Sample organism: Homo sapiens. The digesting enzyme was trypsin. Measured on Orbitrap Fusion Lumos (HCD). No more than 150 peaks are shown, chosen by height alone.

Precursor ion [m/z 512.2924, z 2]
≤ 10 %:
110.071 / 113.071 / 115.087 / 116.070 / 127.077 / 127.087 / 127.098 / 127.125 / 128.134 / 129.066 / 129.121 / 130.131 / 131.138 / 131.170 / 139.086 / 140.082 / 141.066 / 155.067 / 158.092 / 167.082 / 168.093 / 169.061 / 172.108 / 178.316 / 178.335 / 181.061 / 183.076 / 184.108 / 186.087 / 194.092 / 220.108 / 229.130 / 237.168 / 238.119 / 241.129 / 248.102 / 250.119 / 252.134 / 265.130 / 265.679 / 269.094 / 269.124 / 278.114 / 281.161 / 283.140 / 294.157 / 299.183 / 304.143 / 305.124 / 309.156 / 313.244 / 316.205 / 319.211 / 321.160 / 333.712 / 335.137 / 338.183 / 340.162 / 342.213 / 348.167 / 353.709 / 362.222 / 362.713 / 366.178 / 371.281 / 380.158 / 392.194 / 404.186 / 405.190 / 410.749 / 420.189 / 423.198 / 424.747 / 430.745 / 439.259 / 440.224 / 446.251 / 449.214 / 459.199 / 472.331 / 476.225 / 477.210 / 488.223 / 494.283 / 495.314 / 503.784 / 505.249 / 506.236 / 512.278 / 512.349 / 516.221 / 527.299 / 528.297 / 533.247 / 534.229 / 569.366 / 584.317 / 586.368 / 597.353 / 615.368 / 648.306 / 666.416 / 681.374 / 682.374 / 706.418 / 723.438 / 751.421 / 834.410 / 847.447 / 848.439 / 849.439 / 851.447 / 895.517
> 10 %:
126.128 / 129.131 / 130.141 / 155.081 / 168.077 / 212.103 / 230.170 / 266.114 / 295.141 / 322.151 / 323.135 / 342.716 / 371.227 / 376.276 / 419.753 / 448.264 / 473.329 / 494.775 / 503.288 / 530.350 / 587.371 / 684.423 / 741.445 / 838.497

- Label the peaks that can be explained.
  126.128 tag reporter, 127.087 int GP-CO, 127.125 tag reporter, 128.134 tag reporter, 129.131 tag reporter, 130.131 tag reporter, 130.141 tag reporter, 131.138 tag reporter, 155.081 int GP, 158.092 a2, 168.077 b2-H2O, 169.061 b2-NH3, 186.087 b2, 212.103 int GPG, 230.170 tag ion, 252.134 int PGP, 265.130 b3-H2O, 266.114 b3-NH3, 269.124 int GPGG, 283.140 b3, 309.156 int GPGP, 322.151 b4-H2O, 323.135 b4-NH3, 340.162 b4, 342.716 y5^2+, 362.713 y6-NH3^2+, 366.178 int PGPGG, 371.227 y6^2+, 376.276 y1, 419.753 y7^2+, 420.189 b5-NH3, 448.264 y8^2+, 473.329 y2, 476.225 b6-H2O, 477.210 b6-NH3, 503.288 precursor-H2O^2+, 530.350 y3, 533.247 b7-H2O, 534.229 b7-NH3, 587.371 y4, 648.306 b8, 684.423 y5, 741.445 y6, 838.497 y7, 895.517 y8

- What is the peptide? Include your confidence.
  * QGPGPGGPK[+229.1629] [very high, 99%]

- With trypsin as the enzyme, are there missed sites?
  There are none.

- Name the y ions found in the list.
  y1, y2, y3, y4, y5, y6, y7 and y8.

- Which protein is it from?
  Splicing factor, proline- and glutamine-rich (SFPQ, P23246), residues 200 to 208.

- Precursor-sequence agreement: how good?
  Since the calculated m/z is 512.2929, the error works out to -0.9 ppm.